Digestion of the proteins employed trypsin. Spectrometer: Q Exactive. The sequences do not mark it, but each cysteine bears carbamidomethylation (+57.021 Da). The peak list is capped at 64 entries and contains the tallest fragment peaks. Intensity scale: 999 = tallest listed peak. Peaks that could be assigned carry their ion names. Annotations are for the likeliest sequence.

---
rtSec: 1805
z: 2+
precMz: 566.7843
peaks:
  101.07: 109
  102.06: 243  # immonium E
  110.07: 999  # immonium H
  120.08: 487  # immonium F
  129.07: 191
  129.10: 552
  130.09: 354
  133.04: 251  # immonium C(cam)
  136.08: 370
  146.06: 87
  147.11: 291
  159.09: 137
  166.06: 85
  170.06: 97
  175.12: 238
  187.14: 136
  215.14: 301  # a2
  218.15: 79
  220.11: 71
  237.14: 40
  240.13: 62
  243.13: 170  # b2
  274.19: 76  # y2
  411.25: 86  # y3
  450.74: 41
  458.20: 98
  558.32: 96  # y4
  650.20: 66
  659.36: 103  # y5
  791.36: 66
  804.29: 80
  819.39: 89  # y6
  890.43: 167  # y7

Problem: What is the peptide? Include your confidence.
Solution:
1. LEACTFHRV, almost certain, 99%